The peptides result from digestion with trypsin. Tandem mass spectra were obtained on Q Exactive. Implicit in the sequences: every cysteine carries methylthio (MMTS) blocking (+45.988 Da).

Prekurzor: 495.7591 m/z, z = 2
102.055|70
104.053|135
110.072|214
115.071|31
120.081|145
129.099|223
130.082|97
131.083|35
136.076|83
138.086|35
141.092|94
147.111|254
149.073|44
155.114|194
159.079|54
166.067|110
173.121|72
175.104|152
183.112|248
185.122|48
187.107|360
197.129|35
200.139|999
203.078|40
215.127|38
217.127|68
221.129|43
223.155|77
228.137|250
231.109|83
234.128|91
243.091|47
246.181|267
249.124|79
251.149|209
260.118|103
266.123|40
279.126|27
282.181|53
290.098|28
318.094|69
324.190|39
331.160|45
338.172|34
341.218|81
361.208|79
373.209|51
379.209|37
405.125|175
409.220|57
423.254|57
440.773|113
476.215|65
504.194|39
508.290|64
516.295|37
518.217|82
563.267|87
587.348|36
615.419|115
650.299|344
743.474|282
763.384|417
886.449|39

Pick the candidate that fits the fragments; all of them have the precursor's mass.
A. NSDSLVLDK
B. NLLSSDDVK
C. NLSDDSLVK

The answer is B, NLLSSDDVK.

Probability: 99%
Peak assignments: y1 (147.111); a2 (200.139); b2 (228.137); y2 (246.181); int. SSD (290.098); int. SDD (318.094); b3-NH3 (324.190); b3 (341.218); y3 (361.208); int. SSDD (405.125); y5 (563.267); y6 (650.299); y7 (763.384)